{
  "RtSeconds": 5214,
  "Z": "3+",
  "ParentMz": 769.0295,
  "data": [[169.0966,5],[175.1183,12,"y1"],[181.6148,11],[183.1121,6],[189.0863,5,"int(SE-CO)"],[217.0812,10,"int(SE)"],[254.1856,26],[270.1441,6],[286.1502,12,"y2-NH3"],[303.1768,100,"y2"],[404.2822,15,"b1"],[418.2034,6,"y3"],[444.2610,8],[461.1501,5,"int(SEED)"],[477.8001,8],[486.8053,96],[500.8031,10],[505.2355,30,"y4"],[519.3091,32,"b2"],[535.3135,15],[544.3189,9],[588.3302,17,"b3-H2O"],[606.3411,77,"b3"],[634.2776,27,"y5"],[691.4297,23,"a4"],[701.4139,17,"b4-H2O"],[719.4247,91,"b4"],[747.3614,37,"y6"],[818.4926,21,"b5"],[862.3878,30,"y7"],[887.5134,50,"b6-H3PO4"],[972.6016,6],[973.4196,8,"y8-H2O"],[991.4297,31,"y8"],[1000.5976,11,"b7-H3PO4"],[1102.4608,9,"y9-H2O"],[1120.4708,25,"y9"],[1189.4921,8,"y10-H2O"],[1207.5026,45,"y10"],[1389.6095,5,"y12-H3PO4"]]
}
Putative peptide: [+304.2071]-VDSLVS[+79.9663]LSEEDLESDQR, probability 0.99
Theoretical neutral mass: 2304.0695 Da
Precursor mass error: -1.2 ppm
Share of listed intensity explained: 79%
Cleavages seen: 15 of 16
Organism: Homo sapiens
Observed mass: 2304.067 Da

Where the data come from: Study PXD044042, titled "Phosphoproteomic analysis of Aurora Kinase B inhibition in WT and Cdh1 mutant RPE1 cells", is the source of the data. Origin (species): Homo sapiens. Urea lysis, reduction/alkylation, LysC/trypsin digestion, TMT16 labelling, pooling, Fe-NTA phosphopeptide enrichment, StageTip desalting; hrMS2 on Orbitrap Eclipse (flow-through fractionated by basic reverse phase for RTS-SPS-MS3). Experimental condition: strain: RPE1; material: cells; tmt mix: wild type and Cdh1 mutant, barasertib and untreated. Cleaved with trypsin. The spectra come from Orbitrap Eclipse, and fragmentation was by HCD.